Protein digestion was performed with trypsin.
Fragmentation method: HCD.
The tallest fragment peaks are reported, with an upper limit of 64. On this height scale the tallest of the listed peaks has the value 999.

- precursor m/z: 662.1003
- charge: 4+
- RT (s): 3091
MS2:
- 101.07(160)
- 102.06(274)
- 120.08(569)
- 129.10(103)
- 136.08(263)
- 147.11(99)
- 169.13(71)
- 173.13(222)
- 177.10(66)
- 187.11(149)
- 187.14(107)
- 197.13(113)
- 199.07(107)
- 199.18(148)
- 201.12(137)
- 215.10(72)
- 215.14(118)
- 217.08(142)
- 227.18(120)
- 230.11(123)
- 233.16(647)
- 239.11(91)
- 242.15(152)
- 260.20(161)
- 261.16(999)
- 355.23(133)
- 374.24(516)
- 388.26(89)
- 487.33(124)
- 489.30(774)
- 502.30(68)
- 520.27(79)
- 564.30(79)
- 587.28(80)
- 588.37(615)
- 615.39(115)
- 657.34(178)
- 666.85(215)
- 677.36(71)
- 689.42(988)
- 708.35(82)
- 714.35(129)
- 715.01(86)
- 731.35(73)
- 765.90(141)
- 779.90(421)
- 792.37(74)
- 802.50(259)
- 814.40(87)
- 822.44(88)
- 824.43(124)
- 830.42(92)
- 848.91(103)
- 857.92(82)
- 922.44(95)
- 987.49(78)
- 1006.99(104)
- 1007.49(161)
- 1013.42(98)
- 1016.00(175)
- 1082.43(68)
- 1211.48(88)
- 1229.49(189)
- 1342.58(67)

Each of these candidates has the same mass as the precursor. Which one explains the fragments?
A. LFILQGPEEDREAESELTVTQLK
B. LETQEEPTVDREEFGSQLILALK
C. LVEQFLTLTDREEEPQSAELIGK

It is A, LFILQGPEEDREAESELTVTQLK.

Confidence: 99%
Peak identities: 261.16 = b2; 689.42 = y6; 489.30 = y4; 233.16 = a2; 588.37 = y5; 120.08 = imm F; 374.24 = b3; 102.06 = imm E; 802.50 = y7; 173.13 = int(TV-CO); 1016.00 = y18^2; 1007.49 = y18-H2O^2 iso1; 260.20 = y2; 101.07 = imm Q; 242.15 = int(LQ); 199.18 = int(IL-CO); 217.08 = int(ES); 201.12 = int(TV); 355.23 = int(ILQ); 487.33 = b4; 230.11 = int(TQ); 227.18 = int(IL); 215.14 = int(LT); 615.39 = b5; 197.13 = int(LT-H2O); 199.07 = int(ES-H2O); 187.14 = int(LT-CO); 1006.99 = y18-H2O^2; 848.91 = b15-H2O^2; 129.10 = y1-H2O; 147.11 = y1; 922.44 = b16^2; 388.26 = y3; 814.40 = b14^2; 857.92 = b15^2; 987.49 = y17^2; 502.30 = int(FILQ)